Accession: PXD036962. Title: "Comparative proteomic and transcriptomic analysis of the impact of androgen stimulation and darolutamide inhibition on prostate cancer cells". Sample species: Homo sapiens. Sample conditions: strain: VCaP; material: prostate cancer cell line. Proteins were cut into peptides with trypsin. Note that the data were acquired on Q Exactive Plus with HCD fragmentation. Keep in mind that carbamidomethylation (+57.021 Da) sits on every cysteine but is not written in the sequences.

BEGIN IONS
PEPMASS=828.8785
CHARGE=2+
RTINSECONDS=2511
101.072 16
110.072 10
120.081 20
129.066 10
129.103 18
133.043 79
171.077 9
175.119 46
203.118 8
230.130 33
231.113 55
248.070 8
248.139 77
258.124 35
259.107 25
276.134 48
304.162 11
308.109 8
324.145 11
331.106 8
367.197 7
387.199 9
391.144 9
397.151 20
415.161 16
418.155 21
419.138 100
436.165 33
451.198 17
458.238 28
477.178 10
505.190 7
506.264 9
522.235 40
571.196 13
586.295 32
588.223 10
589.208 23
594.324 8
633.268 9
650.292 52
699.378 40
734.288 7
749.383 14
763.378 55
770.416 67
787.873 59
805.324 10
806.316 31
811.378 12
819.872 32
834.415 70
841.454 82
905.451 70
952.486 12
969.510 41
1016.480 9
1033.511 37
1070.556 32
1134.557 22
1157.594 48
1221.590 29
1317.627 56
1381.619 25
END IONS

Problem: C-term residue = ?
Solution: Arginine, R.

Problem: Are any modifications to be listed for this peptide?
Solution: Yes - oxidation on M12.

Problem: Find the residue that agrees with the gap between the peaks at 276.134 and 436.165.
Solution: A residue mass of 160.031, that of cysteine (C) with carbamidomethylation, matches the observed gap of 160.031.

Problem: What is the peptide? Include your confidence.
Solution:
1. QFCSTQAALQAM[+15.9949]ER | near certain, 99%

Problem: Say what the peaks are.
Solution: 419.14 -> b3-NH3, 841.45 -> y8-CH4SO, 133.04 -> C(cam) immonium, 248.14 -> a2, 905.45 -> y8, 834.42 -> y7, 770.42 -> y7-CH4SO, 1317.63 -> y12-CH4SO, 763.38 -> y6, 650.29 -> y5, 1157.59 -> y11-CH4SO, 276.13 -> b2, 175.12 -> y1, 969.51 -> y9-CH4SO, 699.38 -> y6-CH4SO, 522.24 -> y4, 1033.51 -> y9, 258.12 -> b2-H2O, 436.17 -> b3, 586.30 -> y5-CH4SO, 819.87 -> p-H2O(2+), 1070.56 -> y10-CH4SO, 806.32 -> b7-NH3, 1221.59 -> y11, 458.24 -> y4-CH4SO, 259.11 -> b2-NH3, 1381.62 -> y12, 1134.56 -> y10, 418.16 -> b3-H2O, 120.08 -> F immonium, 451.20 -> y3, 101.07 -> a1, 304.16 -> y2, 477.18 -> int. CSTQ, 805.32 -> b7-H2O, 387.20 -> y3-CH4SO, 633.27 -> y5-NH3, 1016.48 -> y9-NH3, 248.07 -> int. CS, 308.11 -> int. FC, 734.29 -> b6-H2O, 505.19 -> b4-H2O

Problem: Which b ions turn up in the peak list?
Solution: b2 and b3.

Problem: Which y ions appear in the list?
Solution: y1, y2, y3, y4, y5, y6, y7, y8, y9, y10, y11 and y12.